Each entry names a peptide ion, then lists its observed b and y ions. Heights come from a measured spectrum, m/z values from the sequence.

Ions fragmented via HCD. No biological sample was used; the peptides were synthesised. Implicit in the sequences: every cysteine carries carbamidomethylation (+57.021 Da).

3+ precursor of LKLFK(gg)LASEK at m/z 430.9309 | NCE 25
147.11 180 y1
182.10 10 y3++
217.62 20 y4++
242.19 260 b2
274.16 60 y5++
276.16 70 y2
355.27 120 b3
363.19 480 y3
372.74 240 b5++
395.23 350 y6++
429.28 80 b6++
434.22 999 y4
464.80 40 b7++
468.76 210 y7++
502.34 160 b4
525.30 350 y8++
547.31 819 y5
589.35 889 y9++
744.48 230 b5
789.45 110 y6
857.56 20 b6
936.51 50 y7
1049.60 20 y8

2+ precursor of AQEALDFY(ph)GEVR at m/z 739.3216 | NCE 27
175.12 50 y1
200.10 559 b2
274.19 70 y2
329.15 360 b3
400.18 260 b4
403.23 10 y3
460.25 120 y4
483.19 40 y7++
513.27 110 b5
539.73 40 y8++
575.25 20 y9++
628.29 50 b6
639.77 50 y10++
703.28 220 y5
703.80 30 y11++
775.36 20 b7
850.35 380 y6
965.38 999 y7
1018.39 20 b8
1078.46 559 y8
1149.50 420 y9
1278.54 340 y10

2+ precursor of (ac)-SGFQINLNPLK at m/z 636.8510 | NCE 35
147.11 240 y1
187.07 10 b2
260.20 100 y2
334.14 410 b3
357.25 999 y3
462.20 160 b4
471.29 330 y4
575.28 60 b5
584.38 150 y5
698.42 509 y6
802.41 40 b7
811.50 509 y7
939.56 250 y8
1086.63 10 y9

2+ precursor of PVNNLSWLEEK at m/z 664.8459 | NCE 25
147.11 120 y1
197.13 559 b2
276.16 250 y2
311.17 230 b3
405.20 180 y3
425.21 180 b4
518.28 160 y4
538.30 240 b5
566.79 30 y9++
616.32 30 y10++
625.33 60 b6
704.36 180 y5
791.39 629 y6
811.41 50 b7
904.48 170 y7
924.49 50 b8
1018.52 200 y8
1053.54 70 b9
1132.56 999 y9
1182.58 30 b10
1231.63 170 y10

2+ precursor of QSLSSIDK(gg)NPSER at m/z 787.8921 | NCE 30
175.12 190 y1
216.10 260 b2
304.16 60 y2
329.18 210 b3
416.21 60 b4
488.25 899 y4
580.29 110 y9++
602.29 519 y5
623.80 70 y10++
680.35 100 y11++
844.43 529 y6
959.45 999 y7
1072.54 340 y8
1159.57 440 y9
1246.60 569 y10
1359.69 160 y11
1446.72 70 y12

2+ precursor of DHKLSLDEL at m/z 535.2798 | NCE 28
132.10 460 y1
253.09 709 b2
261.14 160 y2
347.70 70 b6++
376.17 110 y3
381.19 220 b3
405.21 789 b7++
469.73 999 b8++
477.77 280 y8++
489.26 40 y4
494.27 380 b4
576.29 40 y5
581.30 200 b5
689.37 40 y6
694.39 320 b6
809.42 549 b7
817.47 430 y7
938.46 420 b8

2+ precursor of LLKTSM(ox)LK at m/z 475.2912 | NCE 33
147.11 280 y1
227.18 140 b2
260.20 110 y2
362.21 480 y6++
407.23 90 y3
418.75 240 y7++
456.32 30 b4
494.26 250 y4
595.31 999 y5
690.39 40 b6
723.41 939 y6
803.47 20 b7
836.49 220 y7

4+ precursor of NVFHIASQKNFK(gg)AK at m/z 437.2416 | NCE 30
147.11 440 y1
214.12 200 b2
218.15 599 y2
304.18 70 y4++
425.25 290 y6++
460.29 380 y3
462.59 759 y11+++
498.25 60 b4
511.62 999 y12+++
513.28 60 b9++
532.80 759 y8++
544.64 160 y13+++
568.31 839 y9++
607.36 649 y4
624.86 999 y10++
693.39 280 y11++
721.40 819 y5
766.92 60 y12++
849.49 230 y6

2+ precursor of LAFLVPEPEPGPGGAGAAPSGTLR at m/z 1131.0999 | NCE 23
175.12 20 y1
332.20 110 b3
445.28 290 b4
544.35 599 b5
630.36 90 y6
633.33 20 y15++
641.40 20 b6
701.39 30 y7
746.38 70 y17++
770.44 70 b7
829.45 20 y9
859.43 999 y19++
908.96 110 y20++
965.51 30 y21++
996.54 50 b9
1039.04 30 y22++
1111.59 10 y13
1265.66 120 y15
1491.76 130 y17
1620.80 10 y18
1631.84 30 b18
1717.85 599 y19
1816.92 20 y20